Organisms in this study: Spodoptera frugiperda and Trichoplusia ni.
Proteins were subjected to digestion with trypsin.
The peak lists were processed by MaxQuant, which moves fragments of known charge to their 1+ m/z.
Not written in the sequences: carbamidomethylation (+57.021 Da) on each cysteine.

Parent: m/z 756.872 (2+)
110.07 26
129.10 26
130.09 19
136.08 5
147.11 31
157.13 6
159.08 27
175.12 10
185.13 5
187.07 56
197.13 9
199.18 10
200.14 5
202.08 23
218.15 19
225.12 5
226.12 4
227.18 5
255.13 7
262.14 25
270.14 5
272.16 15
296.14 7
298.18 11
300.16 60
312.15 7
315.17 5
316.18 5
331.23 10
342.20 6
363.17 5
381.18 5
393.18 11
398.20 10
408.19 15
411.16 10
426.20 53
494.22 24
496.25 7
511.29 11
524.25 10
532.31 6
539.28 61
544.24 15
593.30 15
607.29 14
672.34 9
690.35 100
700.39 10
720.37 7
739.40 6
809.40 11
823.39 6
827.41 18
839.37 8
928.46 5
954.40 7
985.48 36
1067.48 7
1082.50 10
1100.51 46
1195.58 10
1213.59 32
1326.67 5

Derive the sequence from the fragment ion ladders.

The 2+ precursor at m/z 756.872 corresponds to a neutral mass of 1511.729 Da.

From the C-terminus, the y series, with water plus one proton (19.018) as its origin:
y1 147.11: +128.09 = K
y2 262.14: +115.03 = D
y3 393.18: +131.04 = M
y4 494.22: +101.04 = T
y5 593.30: +99.08 = V
y6 690.35: +97.05 = P
y7 827.41: +137.06 = H
y8 928.46: +101.05 = T
y9 985.48: +57.02 = G
y10 1100.51: +115.03 = D
y11 1213.59: +113.08 = L/I
y12 1326.67: +113.08 = L/I
Subtract the last y ion from the whole peptide (MH+): 186.07 = a mass that would fit W, or A + D, or E + G

b-ion series, N-terminus onward, starting at 1.007 (a proton):
b 187.07: +186.06 = a mass that would fit W, or A + D, or E + G
b 300.16: +113.09 = L/I
b 823.39: +523.23 = a stretch of undetermined residues

The steps fix [gap 186.06]LLDGTHPVTMDK, where a mass stands for residues that they leave open. L = Leu or Ile.

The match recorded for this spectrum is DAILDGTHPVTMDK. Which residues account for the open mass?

Gap 186.06 -> DA (186.064)
The whole peptide comes to 1511.729 Da, against 1511.729 measured.

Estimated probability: 0.99
Peak identities: 110.07 immonium H; 129.10 y1-H2O+; 130.09 y1-NH3+; 147.11 y1+; 157.13 internal AI-CO; 159.08 a2+; 185.13 internal AI; 187.07 b2+; 197.13 internal PV; 199.18 internal IL-CO; 227.18 internal IL; 262.14 y2+; 272.16 a3+; 296.14 internal GTH; 298.18 internal PVT; 300.16 b3+; 342.20 internal ILD; 393.18 y3+; 411.16 internal DGTH; 494.22 y4+; 544.24 internal PVTMD; 593.30 y5+; 607.29 y11++; 672.34 y6-H2O+; 690.35 y6+; 809.40 y7-H2O+; 823.39 b8+; 827.41 y7+; 928.46 y8+; 985.48 y9+; 1082.50 y10-H2O+; 1100.51 y10+; 1195.58 y11-H2O+; 1213.59 y11+; 1326.67 y12+